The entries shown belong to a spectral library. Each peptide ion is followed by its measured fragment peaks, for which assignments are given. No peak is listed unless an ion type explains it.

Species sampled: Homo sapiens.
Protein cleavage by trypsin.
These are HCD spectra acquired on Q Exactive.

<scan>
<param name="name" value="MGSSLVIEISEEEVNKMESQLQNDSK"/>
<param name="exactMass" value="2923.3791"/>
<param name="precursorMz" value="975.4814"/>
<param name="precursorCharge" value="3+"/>
<mzs>234.149 349.176 458.215 463.223 476.227 547.293 557.288 575.291 591.287 687.335 704.366 919.468 997.967 1048.497 1054.500 1110.525 1119.016 1167.557 1179.556 1225.086 1307.616 1421.674 1520.723</mzs>
<intensities>479 262 400 390 486 344 382 414 428 274 453 541 695 411 737 341 999 399 611 835 349 597 350</intensities>
<ann>"y2" "y3" "b5-H2O" "y4" "b5" "a6" "b6-H2O" "b6" "y5" "y6-NH3" "y6" "y8" "y17++" "y9" "y18++" "y19-NH3++" "y19++" "b21++" "y10" "y21++" "y11" "y12" "y13"</ann>
</scan>
P(correct): 99%

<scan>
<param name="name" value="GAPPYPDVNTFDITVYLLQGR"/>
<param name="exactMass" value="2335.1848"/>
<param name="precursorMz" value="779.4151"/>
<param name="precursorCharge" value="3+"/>
<mzs>175.122 232.142 312.161 358.182 360.205 473.291 486.242 586.373 669.332 732.409 749.439 770.416 848.511 949.561 1177.660 1274.583</mzs>
<intensities>117 149 125 152 196 439 148 394 95 85 999 93 404 472 192 89</intensities>
<ann>"y1" "y2" "internal-PDV" "internal-PPY" "y3" "y4" "b5" "y5" "internal-PPYPDV" "y6-NH3" "y6" "y13++" "y7" "y8" "y10" "b12"</ann>
</scan>
P(correct): 99%

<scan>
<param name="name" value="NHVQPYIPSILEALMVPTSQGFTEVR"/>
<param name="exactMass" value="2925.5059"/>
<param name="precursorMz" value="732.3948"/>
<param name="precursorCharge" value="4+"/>
<mzs>243.137 252.112 274.189 280.168 298.178 314.172 370.189 479.238 504.289 540.311 561.286 566.303 611.344 631.850 696.386 708.375 723.367 739.365 836.440 852.448 923.460 1018.504 1024.527 1029.527 1036.507 1037.527 1103.549 1121.576 1149.613 1220.622</mzs>
<intensities>122 86 110 103 98 134 92 344 124 159 429 124 246 111 177 282 115 266 173 665 188 154 171 86 99 103 151 999 223 122</intensities>
<ann>"internal-LE" "b2" "y2" "internal-IPS-H2O" "internal-IPS" "internal-LEA" "b6++" "b4" "y4" "internal-PSILE" "y10++" "b10-H2O++" "internal-PSILEA" "b11++" "b12++" "y6" "b13-NH3++" "b6" "y7" "b7" "y8" "b9-H2O" "y9" "y19-NH3++" "b9" "b19-NH3++" "y10-H2O" "y10" "b10" "y11"</ann>
</scan>
P(correct): 99%

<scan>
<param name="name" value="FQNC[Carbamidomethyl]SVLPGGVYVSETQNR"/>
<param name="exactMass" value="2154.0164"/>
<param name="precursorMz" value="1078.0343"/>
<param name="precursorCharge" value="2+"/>
<mzs>175.121 212.105 230.117 275.084 276.138 390.180 518.272 550.207 718.309 719.298 734.348 736.319 831.394 832.373 833.404 849.389 996.485 1060.509 1069.018 1069.505 1152.575 1209.588 1289.636 1306.633 1419.717 1518.789 1605.804</mzs>
<intensities>42 41 85 46 57 36 34 25 41 30 79 35 25 29 42 30 71 37 37 238 30 54 38 999 270 47 51</intensities>
<ann>"y1" "internal-PGG" "internal-TQ" "internal-NC[Carbamidomethyl]" "b2" "b3" "y4" "b4" "b6-H2O" "b6-NH3" "y6" "b6" "b7-H2O" "b7-NH3" "y7" "b7" "y8" "b10" "precursor-H2O++" "precursor-NH3++" "y10" "y11" "y12-NH3" "y12" "y13" "y14" "y15"</ann>
</scan>
P(correct): 99%

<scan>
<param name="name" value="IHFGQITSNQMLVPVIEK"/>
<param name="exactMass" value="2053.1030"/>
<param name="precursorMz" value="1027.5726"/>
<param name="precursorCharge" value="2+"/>
<mzs>251.153 276.156 389.244 398.222 583.306 585.371 679.359 684.427 696.379 1257.617 1370.690 1452.736 1469.739 1656.875</mzs>
<intensities>322 138 218 209 173 999 193 112 129 217 263 121 492 149</intensities>
<ann>"b2" "y2" "y3" "b3" "b5" "y5" "b6-NH3" "y6" "b6" "b11" "b12" "b13-NH3" "b13" "y15"</ann>
</scan>
P(correct): 99%